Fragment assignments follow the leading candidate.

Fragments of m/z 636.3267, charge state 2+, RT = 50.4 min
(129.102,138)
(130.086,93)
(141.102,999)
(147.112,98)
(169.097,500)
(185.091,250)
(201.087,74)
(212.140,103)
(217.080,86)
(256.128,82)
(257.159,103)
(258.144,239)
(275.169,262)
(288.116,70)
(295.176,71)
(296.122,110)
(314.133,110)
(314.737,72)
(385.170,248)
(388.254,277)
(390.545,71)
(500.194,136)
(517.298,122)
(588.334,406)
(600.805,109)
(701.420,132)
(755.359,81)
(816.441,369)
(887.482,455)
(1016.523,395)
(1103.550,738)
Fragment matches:
- a2, 141.102
- y10, 1103.550
- b2, 169.097
- y8, 887.482
- y5, 588.334
- y9, 1016.523
- y7, 816.441
- y3, 388.254
- y2, 275.169
- internal PS, 185.091
- b4, 385.170
- y2-NH3, 258.144
- y1-H2O, 129.102
- internal PSEAD, 500.194
- y6, 701.420
- y4, 517.298
- internal PSE-H2O, 296.122
- internal PSE, 314.133
- y11^2, 600.805
- y2-H2O, 257.159
- y1, 147.112
- y1-NH3, 130.086
- internal SE, 217.080
- b3, 256.128
- b8, 755.359
- internal EA, 201.087
- internal SEA, 288.116
What it could be:
  APSEADLAEIQK: 75%
  APSEADLAELQK: 25%

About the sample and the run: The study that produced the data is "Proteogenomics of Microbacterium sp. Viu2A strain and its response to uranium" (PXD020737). The analysed material came from Microbacterium sp. Experimental condition: strain: Viu2A. The sample was digested using trypsin. Data acquired on Q Exactive HF.